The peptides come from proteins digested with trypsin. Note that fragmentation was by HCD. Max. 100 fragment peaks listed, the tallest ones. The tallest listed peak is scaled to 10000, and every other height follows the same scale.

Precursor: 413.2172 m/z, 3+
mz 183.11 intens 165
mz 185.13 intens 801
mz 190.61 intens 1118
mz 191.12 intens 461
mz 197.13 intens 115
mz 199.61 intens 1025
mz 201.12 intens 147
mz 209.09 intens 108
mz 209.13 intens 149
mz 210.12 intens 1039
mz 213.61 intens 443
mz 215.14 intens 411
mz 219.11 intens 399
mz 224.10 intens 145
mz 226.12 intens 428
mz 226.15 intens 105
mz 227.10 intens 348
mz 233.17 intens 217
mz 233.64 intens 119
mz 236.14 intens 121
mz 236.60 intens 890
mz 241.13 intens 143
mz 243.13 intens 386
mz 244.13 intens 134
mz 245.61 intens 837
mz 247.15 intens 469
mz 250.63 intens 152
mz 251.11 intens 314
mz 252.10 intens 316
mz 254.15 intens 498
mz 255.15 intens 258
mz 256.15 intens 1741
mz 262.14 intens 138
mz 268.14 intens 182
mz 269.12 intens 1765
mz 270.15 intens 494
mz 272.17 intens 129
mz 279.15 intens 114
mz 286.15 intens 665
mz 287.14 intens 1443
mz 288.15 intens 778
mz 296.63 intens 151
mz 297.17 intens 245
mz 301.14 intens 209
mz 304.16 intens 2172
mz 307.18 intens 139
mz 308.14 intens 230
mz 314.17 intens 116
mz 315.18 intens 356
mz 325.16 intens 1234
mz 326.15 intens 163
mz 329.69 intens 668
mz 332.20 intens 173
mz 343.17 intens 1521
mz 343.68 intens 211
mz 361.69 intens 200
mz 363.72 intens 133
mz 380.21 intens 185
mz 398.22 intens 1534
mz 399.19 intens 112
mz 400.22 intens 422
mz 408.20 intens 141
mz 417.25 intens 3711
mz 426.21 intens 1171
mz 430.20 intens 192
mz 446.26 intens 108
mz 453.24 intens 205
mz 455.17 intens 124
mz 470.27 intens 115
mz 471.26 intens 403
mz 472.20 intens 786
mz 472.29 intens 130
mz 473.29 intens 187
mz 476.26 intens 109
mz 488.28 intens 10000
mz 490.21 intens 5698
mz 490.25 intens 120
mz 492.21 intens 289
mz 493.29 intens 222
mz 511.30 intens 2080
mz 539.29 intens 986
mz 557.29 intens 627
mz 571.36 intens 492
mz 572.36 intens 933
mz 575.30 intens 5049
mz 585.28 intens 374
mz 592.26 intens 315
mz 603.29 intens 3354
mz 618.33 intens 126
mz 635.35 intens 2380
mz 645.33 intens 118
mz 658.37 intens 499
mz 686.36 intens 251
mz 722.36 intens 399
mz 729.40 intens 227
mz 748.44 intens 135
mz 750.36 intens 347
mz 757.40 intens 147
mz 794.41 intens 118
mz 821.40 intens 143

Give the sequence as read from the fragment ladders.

Since the precursor at m/z 413.2172 has charge 3+, its neutral mass is 1236.630 Da.

The y-ion series, read from the C-terminus, with a start of 19.018 (water plus a proton):
y2 304.16: +285.14 = a gap, perhaps E + R, or V + W
y3 417.25: +113.09 = L/I
y4 488.28: +71.03 = A
y5 635.35: +147.07 = F
y6 748.44: +113.09 = L/I
The gap from the last y ion to the whole peptide (MH+) is 489.20, which corresponds to an unresolved gap

Beginning at a proton (1.007), read the b ions from the N-terminus:
b2 286.15: +285.14 = a gap, perhaps E + R, or V + W
b3 343.17: +57.02 = G
b4 490.21: +147.04 = M(+15.99)
b5 603.29: +113.08 = L/I
b6 750.36: +147.07 = F
b7 821.40: +71.04 = A
Gap from the last b ion to MH+ - H2O: 398.23 = an unresolved gap

What the steps support is {285.14}GM[Oxidation]LFAL{285.14}; they leave the rest open. I and L are not distinguished.

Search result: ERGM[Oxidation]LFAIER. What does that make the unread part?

ER weighs 285.144, for the gap of 285.14.
ER weighs 285.144, for the gap of 285.14.
Peptide mass: 1236.628 Da (calculated).

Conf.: 99%
Labelled peaks: 304.16 = y2 +ER, 417.25 = y3 +I, 209.13 = y3^2+, 488.28 = y4 +A, 635.35 = y5 +F, 748.44 = y6 +L, 286.15 = b2 +ER, 343.17 = b3 +G, 490.21 = b4 +M[Oxidation], 245.61 = b4^2+, 603.29 = b5 +L, 750.36 = b6 +F, 821.40 = b7 +A, 287.14 = y2-NH3, 400.22 = y3-NH3, 470.27 = y4-H2O, 471.26 = y4-NH3, 618.33 = y5-NH3, 268.14 = b2-H2O, 269.12 = b2-NH3, 325.16 = b3-H2O, 326.15 = b3-NH3, 426.21 = b4-CH4SO, 472.20 = b4-H2O, 236.60 = b4-H2O^2+, 539.29 = b5-CH4SO, 585.28 = b5-H2O, 686.36 = b6-CH4SO, 757.40 = b7-CH4SO, 315.18 = a3, 575.30 = a5, 722.36 = a6, 185.13 = int AI, 191.12 = int FA-CO, 215.14 = int IE-CO, 219.11 = int FA, 243.13 = int IE, 314.17 = int AIE, 332.20 = int LFA